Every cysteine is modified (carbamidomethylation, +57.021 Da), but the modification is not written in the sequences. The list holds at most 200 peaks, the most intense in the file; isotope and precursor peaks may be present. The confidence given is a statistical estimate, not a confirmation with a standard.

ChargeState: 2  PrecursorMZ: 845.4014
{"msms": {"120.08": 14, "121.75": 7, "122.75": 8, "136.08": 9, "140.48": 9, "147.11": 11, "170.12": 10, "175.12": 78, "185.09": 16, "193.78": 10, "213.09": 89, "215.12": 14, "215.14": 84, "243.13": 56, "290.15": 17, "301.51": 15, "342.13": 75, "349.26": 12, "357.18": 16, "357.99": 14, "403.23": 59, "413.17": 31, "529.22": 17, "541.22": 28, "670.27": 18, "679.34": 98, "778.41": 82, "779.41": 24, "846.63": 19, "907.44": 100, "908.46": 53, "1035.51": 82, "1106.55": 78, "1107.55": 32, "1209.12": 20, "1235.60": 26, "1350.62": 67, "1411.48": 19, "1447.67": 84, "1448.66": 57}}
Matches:
1) IEPDEAQEVFELDR | confident
Matched intensity: 74%
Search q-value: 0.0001
Order not shown by the fragments: I1-E2, Q7-E8, F10-E11
Fragment annotation:
| m/z | ion |
|---|---|
| 120.08 | imm F |
| 175.12 | y1 |
| 185.09 | internal PD-CO |
| 213.09 | internal PD |
| 215.14 | a2 |
| 243.13 | b2 |
| 290.15 | y2 |
| 342.13 | internal EPD |
| 357.18 | internal QEV |
| 403.23 | y3 |
| 413.17 | internal PDEA |
| 541.22 | internal PDEAQ |
| 670.27 | internal PDEAQE |
| 679.34 | y5 |
| 778.41 | y6 |
| 779.41 | y6 isotope |
| 1035.51 | y8 |
| 1106.55 | y9 |
| 1107.55 | y9 isotope |
| 1235.60 | y10 |
| 1350.62 | y11 |
| 1447.67 | y12 |

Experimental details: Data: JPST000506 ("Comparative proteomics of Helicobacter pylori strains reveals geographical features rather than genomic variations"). The sample: organism: Helicobacter pylori. Proteins were proteolysed with trypsin.